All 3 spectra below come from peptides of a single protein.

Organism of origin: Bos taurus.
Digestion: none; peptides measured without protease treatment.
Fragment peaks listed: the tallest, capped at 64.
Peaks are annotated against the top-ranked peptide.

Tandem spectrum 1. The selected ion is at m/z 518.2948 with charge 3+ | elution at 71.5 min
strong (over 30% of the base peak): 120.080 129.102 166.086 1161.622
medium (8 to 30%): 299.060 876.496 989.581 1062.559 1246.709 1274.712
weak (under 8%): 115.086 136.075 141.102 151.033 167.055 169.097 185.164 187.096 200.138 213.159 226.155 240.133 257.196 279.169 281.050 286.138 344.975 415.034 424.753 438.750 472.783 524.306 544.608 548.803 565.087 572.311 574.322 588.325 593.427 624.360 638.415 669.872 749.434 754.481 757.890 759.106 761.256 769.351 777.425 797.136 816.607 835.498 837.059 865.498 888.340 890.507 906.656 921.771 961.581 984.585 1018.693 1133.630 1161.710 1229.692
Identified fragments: 120.080 (imm(F)), 136.075 (imm(Y)), 166.086 (y1), 185.164 (LV-CO internal), 187.096 (b3²⁺), 213.159 (LV internal), 279.169 (y2), 286.138 (IGD internal), 438.750 (b7²⁺), 572.311 (b10-H2O²⁺), 749.434 (a6), 777.425 (b6), 876.496 (b7), 961.581 (a8), 989.581 (b8), 1133.630 (a10), 1161.622 (b10), 1246.709 (a11), 1274.712 (b11)
Candidates, best first:
#1 TDRKYLVIGDLLF (confidence 99%)

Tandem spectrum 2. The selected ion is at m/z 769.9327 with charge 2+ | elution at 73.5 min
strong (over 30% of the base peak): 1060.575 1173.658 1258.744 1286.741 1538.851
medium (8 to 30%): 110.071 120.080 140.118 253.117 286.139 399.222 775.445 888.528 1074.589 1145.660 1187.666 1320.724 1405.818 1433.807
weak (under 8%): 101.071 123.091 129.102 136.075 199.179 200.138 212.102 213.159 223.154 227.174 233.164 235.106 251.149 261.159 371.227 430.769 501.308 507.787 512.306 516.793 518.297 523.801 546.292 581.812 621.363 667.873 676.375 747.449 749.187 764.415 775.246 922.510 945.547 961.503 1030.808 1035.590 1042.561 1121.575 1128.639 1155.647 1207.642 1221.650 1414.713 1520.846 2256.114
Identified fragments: 120.080 (imm(F)), 136.075 (imm(Y)), 199.179 (LL-CO internal), 213.159 (LV internal), 227.174 (LL internal), 233.164 (LF-CO internal), 235.106 (y2-H2O), 253.117 (y2), 261.159 (LF internal), 286.139 (IGD internal), 399.222 (IGDL internal), 676.375 (b5), 747.449 (a6), 764.415 (y7), 775.445 (b6), 888.528 (b7), 945.547 (b8), 1042.561 (b9-H2O), 1060.575 (b9), 1145.660 (a10), 1155.647 (b10-H2O), 1173.658 (b10), 1258.744 (a11), 1286.741 (b11), 1405.818 (y12-H2O), 1433.807 (b12), 1538.851 (precursor)
Candidates, best first:
#1 DRKYLVIGDLLFS (confidence 99%)

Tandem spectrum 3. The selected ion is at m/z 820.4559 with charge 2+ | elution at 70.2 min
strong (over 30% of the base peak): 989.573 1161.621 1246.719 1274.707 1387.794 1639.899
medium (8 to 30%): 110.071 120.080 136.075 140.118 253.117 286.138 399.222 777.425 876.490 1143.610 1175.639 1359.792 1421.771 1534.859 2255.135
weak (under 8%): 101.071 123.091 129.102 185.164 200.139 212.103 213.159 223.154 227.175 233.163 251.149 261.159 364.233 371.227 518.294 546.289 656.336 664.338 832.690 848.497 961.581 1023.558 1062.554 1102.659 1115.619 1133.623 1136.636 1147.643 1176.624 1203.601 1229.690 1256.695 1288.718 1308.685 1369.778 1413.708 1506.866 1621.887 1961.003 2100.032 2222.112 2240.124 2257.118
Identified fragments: 120.080 (imm(F)), 136.075 (imm(Y)), 185.164 (LV-CO internal), 213.159 (LV internal), 227.175 (LL internal), 233.163 (LF-CO internal), 253.117 (y2), 261.159 (LF internal), 286.138 (IGD internal), 399.222 (IGDL internal), 664.338 (b5), 777.425 (b6), 848.497 (a7), 876.490 (b7), 961.581 (a8), 989.573 (b8), 1133.623 (a10), 1143.610 (b10-H2O), 1161.621 (b10), 1256.695 (b11-H2O), 1274.707 (b11), 1359.792 (a12), 1369.778 (b12-H2O), 1387.794 (b12), 1506.866 (a13), 1534.859 (b13), 1639.899 (precursor)
Candidates, best first:
#1 TDRKYLVIGDLLFS (confidence 99%)

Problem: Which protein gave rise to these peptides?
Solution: Synaptogyrin-2 (SYNGR2, A7E3W5).

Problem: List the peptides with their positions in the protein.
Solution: TDRKYLVIGDLLF (99-111), TDRKYLVIGDLLFS (99-112), DRKYLVIGDLLFS (100-112).

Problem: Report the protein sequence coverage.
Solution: Together they cover 14 out of 224 residues (6%).